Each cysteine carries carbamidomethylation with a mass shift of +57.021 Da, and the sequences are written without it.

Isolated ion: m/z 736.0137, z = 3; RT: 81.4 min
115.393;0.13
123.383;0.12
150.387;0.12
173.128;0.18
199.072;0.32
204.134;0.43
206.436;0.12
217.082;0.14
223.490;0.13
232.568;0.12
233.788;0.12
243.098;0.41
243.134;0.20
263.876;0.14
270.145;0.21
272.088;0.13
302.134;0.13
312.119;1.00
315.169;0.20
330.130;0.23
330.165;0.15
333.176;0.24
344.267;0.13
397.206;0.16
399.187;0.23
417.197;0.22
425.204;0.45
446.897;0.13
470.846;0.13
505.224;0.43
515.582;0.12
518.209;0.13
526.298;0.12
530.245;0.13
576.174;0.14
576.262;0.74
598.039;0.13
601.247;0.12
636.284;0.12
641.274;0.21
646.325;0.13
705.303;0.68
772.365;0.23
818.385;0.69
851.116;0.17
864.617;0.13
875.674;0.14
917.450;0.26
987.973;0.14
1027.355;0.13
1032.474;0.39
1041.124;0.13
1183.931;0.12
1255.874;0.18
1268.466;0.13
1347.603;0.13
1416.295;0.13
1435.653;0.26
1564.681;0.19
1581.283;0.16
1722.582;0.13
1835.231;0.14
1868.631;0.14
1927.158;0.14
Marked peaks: internal ES-H2O = 199.072, y2 = 204.134, internal ES = 217.082, b2 = 243.098, internal EI = 243.134, a3 = 302.134, b3-H2O = 312.119, y3-H2O = 315.169, b3 = 330.130, internal ESL = 330.165, y3 = 333.176, internal ESLS = 417.197, b4-H2O = 425.204, y5 = 505.224, b5 = 530.245, y6 = 576.262, b6-H2O = 641.274, y7 = 705.303, b7 = 772.365, y8 = 818.385, y9 = 917.450, y10 = 1032.474, y13 = 1347.603
Best candidate: (+42.01)-AESLSEISDSLDVLEAGDEGK 99%
Mods: acetylation on the N-terminus
Elemental formula: C91H148N22O41
Calculated monoisotopic mass: 2205.0172 Da
Explained intensity: 58%
Source protein: Acrosomal protein KIAA1210 (KIAA1210, Q9ULL0)
Position in protein: 142-162

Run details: Sample organism: Homo sapiens. Sample details: clinical group: histologically normal; time: adult; material: testis; extract: basic reversed-phase peptide fractionation; method: basic reversed-phase fractionation, LTQ Orbitrap Elite; fraction: 01. Note that fragmentation was by HCD.